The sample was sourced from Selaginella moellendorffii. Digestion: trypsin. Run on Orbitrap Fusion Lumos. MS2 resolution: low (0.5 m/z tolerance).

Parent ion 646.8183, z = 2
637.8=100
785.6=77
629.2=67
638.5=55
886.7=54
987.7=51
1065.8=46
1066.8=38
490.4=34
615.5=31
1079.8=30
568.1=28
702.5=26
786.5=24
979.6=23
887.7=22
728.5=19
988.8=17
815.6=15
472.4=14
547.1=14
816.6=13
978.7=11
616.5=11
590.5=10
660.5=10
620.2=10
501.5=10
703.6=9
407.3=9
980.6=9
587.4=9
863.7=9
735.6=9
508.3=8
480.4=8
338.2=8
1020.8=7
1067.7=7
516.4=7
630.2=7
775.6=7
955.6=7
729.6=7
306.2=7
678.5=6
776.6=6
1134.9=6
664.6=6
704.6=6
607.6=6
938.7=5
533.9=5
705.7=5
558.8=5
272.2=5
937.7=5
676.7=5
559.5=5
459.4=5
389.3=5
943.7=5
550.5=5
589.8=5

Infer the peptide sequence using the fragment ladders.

The precursor at m/z 646.8183 with charge 2+ has a neutral mass of 1291.622 Da.

Beginning at water plus a proton (19.018), read the y ions from the C-terminus:
y2 338.2: +319.2 = a gap consistent with R + Y
y3 501.5: +163.3 = Y
y4 615.5: +114.0 = N
y5 728.5: +113.0 = L/I
y6 785.6: +57.1 = G
y7 886.7: +101.1 = T
y8 987.7: +101.0 = T
y9 1134.9: +147.2 = F
Difference between MH+ and the last y ion: 157.7 = a gap consistent with A + S, or G + T

Reading from the N-terminal end, the b series starts at a proton (1.007):
b? 306.2: +305.2 = a gap, left open
b? 407.3: +101.1 = T
b? 508.3: +101.0 = T
b? 678.5: +170.2 = a gap consistent with A + V, or G + L/I
b? 955.6: +277.1 = a gap consistent with N + Y
Final b -> MH+ less water: 319.0 = a gap consistent with R + Y

Result: (157.7 Da)FTTGLNY(319.2 Da), incomplete where a mass is shown. Read L as L or I.

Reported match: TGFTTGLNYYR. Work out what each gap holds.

157.7 Da is TG, whose residues add up to 158.069.
319.2 Da is YR, whose residues add up to 319.164.
Total: 1291.620 Da calculated, 1291.622 Da from the precursor.

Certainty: 99%
Labelled peaks: 306.2 [b3], 338.2 [y2], 389.3 [b4-H2O], 407.3 [b4], 480.4 [a5], 490.4 [b5-H2O], 501.5 [y3], 508.3 [b5], 568.1 [y9 2+], 615.5 [y4], 616.5 [y4 M+1], 637.8 [precursor-H2O 2+], 660.5 [b7-H2O], 678.5 [b7], 728.5 [y5], 729.6 [y5 M+1], 775.6 [b8-NH3], 785.6 [y6], 786.5 [y6 M+1], 886.7 [y7], 887.7 [y7 M+1], 937.7 [b9-H2O], 938.7 [b9-NH3], 955.6 [b9], 987.7 [y8], 988.8 [y8 M+1], 1134.9 [y9]